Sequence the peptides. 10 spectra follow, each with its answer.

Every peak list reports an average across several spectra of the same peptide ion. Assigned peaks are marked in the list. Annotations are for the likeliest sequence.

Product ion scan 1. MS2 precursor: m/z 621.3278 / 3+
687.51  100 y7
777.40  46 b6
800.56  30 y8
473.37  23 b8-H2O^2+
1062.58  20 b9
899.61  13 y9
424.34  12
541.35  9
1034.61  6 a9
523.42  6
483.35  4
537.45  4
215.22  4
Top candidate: RM(ox)ESEQVSVLPASSVVK
Reliability: highly likely, 90%
Next best: nothing close
Elemental formula: C78H136N22O28S
Calculated mass: 1860.9615 Da
Share of listed intensity explained: 86%
Stretches of unproven order: R1-Q6, V7-S8, P11-K17

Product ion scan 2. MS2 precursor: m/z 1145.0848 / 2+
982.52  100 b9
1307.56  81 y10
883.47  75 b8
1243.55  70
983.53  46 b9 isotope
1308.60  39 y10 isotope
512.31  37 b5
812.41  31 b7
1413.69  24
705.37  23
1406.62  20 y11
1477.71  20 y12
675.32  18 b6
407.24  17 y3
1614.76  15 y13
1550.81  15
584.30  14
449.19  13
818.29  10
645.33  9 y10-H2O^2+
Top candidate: TAILLYHAVPDYYSM(ox)QFLK
Reliability: highly likely, 90%
Next best: nothing close
Elemental formula: C109H161N23O29S
Calculated mass: 2288.1551 Da
Share of listed intensity explained: 75%
Stretches of unproven order: T1-L5, P10-Q16, F17-K19

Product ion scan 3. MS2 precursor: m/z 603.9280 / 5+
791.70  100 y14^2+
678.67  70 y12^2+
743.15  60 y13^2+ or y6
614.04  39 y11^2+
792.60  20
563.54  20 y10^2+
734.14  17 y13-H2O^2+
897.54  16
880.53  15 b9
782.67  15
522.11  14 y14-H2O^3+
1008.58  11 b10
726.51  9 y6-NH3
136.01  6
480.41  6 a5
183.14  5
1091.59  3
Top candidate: SHLGLEGDAKPETVPEETVLAVADILRR
Reliability: highly likely, 90%
Next best: nothing close
Elemental formula: C131H219N37O44
Calculated mass: 3014.6037 Da
Share of listed intensity explained: 85%
Stretches of unproven order: S1-A9, P11-V14, P15-E16, V19-R28

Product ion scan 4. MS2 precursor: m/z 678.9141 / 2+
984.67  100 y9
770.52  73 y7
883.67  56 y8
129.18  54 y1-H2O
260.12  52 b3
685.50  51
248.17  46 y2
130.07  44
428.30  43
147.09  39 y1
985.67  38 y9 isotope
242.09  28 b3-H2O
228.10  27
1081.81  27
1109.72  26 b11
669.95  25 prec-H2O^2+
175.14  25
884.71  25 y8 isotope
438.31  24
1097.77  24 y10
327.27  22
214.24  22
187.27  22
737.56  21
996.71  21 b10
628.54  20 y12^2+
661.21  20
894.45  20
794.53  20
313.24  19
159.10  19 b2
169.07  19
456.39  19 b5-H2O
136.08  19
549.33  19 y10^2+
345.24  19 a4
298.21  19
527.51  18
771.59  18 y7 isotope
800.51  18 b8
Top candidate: TGTLTIGRPVITK
Reliability: almost certain, 99%
Next best: nothing close
Elemental formula: C60H109N17O18
Calculated mass: 1355.8136 Da
Share of listed intensity explained: 60%
Stretches of unproven order: G7-R8, P9-V10

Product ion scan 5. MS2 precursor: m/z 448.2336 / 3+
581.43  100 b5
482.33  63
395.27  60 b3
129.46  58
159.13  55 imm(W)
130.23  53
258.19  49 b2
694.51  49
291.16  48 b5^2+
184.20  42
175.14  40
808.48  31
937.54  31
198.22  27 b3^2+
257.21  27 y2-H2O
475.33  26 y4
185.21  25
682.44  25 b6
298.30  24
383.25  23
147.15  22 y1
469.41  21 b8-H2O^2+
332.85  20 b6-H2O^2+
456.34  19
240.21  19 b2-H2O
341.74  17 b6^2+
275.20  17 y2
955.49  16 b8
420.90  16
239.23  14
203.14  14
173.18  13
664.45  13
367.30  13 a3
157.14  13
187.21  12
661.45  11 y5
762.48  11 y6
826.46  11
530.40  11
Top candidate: RTHADTWSIQK
Reliability: almost certain, 99%
Next best: nothing close
Elemental formula: C58H91N19O18
Calculated mass: 1341.6789 Da
Share of listed intensity explained: 50%
Stretches of unproven order: R1-T2, A4-D5

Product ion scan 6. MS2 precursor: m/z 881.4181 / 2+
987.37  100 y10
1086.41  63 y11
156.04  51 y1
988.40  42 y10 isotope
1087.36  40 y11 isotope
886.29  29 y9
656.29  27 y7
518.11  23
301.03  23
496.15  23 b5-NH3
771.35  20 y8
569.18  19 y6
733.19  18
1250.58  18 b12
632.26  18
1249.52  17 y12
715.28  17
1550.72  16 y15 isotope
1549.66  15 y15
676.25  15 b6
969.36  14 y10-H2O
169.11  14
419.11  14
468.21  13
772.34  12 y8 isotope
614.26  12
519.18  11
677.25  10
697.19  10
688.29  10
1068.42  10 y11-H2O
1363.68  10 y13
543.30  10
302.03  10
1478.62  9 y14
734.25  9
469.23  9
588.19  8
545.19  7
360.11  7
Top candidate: VIADNYVTDDSGTGVVH
Reliability: almost certain, 99%
Next best: nothing close
Elemental formula: C75H116N20O29
Calculated mass: 1760.8217 Da
Share of listed intensity explained: 69%
Stretches of unproven order: V1-I2, T13-V16

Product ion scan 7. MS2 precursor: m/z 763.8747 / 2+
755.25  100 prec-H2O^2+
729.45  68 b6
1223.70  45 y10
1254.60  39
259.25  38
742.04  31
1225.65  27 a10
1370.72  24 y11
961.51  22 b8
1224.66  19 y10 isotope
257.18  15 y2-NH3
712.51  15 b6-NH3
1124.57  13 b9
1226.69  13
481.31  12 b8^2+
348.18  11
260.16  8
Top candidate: RFPNVDMTYEVR
Reliability: highly likely, 90%
Next best: nothing close
Elemental formula: C67H103N19O20S
Calculated mass: 1525.7347 Da
Share of listed intensity explained: 72%
Stretches of unproven order: P3-D6, M7-T8, E10-R12

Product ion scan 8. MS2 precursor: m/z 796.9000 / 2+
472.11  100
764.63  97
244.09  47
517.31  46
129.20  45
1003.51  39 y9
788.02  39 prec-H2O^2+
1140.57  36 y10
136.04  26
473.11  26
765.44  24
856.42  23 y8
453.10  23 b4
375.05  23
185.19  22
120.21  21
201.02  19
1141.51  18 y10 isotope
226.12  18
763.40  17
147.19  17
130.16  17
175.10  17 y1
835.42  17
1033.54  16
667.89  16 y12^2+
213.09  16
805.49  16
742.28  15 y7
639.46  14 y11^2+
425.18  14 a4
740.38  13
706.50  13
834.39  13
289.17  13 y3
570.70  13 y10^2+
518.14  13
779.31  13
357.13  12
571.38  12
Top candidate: (ac)-TDGHHFNNILLGGR
Reliability: almost certain, 99%
Next best: nothing close
Elemental formula: C69H105N23O21
Calculated mass: 1591.7855 Da
Share of listed intensity explained: 28%
Protein match: FACT complex subunit SSRP1 (SSRP1, Q9LEF5)
Stretches of unproven order: T1-D2, N8-L11

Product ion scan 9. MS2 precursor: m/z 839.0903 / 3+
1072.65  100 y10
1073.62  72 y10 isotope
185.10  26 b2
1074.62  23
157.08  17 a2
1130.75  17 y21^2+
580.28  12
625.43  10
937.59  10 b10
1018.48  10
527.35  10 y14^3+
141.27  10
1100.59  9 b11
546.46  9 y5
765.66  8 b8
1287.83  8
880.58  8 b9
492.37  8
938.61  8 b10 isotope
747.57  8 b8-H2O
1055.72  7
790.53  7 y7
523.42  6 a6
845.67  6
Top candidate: SPAPVVTIDGYEDVPANDESALKK
Reliability: highly likely, 90%
Next best: nothing close
Elemental formula: C110H175N27O40
Calculated mass: 2514.2490 Da
Share of listed intensity explained: 77%
Stretches of unproven order: S1-P2, P4-I8, E12-V14, P15-N17, D18-E19, S20-K24

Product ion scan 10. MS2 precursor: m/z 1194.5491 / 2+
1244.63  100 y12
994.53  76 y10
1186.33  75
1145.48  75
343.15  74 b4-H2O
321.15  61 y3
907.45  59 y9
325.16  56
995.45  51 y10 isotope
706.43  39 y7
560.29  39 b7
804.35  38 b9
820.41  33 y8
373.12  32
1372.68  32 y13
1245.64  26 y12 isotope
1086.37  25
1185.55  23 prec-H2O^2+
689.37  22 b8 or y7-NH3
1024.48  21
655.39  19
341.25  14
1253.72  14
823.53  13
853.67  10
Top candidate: (ac)-SGSSAAGEDIVQHLSSNSNPSSSK
Reliability: highly likely, 90%
Next best: nothing close
Elemental formula: C95H154N30O42
Calculated mass: 2387.0837 Da
Share of listed intensity explained: 66%
Stretches of unproven order: S1-G7, E8-D9, I10-V11, H13-L14, S18-S21, S22-K24

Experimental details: This one is from Zea mays. Fragmentation = HCD. Low-resolution MS/MS; allow 0.5 m/z on fragment masses.